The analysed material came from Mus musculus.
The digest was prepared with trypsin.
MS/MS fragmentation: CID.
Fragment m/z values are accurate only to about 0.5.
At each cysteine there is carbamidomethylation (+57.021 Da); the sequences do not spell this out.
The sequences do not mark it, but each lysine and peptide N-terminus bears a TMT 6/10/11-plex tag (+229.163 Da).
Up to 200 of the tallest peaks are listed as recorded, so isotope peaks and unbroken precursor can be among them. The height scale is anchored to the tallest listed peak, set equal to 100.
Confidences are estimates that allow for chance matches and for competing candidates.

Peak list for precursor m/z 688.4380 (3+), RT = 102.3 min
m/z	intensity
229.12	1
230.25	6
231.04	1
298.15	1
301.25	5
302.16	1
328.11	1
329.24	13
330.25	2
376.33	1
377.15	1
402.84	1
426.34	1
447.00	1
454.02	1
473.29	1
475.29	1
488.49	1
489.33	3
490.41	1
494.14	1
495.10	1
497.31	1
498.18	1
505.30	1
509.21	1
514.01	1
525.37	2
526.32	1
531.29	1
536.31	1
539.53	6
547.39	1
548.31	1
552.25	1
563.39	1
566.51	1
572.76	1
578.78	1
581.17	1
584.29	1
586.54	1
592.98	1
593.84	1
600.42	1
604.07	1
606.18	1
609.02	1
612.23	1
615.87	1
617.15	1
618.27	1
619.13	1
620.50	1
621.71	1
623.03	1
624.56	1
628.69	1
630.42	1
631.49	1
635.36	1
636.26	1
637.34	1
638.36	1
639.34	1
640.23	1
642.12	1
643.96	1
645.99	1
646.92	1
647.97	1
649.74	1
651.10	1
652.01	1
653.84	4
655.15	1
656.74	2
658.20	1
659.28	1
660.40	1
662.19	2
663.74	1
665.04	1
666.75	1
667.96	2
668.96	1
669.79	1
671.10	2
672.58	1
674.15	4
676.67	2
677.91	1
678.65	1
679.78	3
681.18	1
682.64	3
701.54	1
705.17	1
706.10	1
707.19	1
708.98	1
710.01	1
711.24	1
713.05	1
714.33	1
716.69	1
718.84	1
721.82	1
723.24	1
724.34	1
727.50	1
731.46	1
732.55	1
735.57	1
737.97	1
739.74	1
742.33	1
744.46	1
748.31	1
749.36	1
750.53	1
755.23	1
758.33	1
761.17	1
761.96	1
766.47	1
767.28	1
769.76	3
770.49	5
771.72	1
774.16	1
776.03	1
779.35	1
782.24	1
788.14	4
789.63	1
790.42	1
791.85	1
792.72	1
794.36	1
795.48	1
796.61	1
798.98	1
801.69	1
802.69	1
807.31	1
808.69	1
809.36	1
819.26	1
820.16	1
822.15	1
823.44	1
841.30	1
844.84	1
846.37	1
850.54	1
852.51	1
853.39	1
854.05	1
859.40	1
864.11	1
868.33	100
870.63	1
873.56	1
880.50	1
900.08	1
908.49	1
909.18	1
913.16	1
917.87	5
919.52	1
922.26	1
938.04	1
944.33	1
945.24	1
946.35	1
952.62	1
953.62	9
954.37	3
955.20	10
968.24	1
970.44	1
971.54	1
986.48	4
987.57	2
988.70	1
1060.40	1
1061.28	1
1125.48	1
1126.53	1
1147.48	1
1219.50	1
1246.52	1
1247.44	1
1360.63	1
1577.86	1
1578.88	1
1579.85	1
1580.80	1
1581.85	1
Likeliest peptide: VPVPTVVRPSALELK (prob. 99%)
Modified residues: only the fixed ones
Precursor error: +0.1 ppm
Intensity explained: 53%
Bonds covered: 4 of 14
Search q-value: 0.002
From protein: Formin-like protein 1 (Fmnl1, Q9JL26)
Organism: Mus musculus
Order taken from the database: P2-V3, P4-R8, P9-E13, L14-K15
Fragment ions: 489.33 (y2), 986.48 (y7), 868.33 (y14²⁺), 329.24 (b1), 525.37 (b3), 539.53 (b8²⁺), 788.14 (b13²⁺), 301.25 (a1), 682.64 (precursor-H2O³⁺), 490.41 (y2+i), 526.32 (b3+i), 987.57 (y7+i)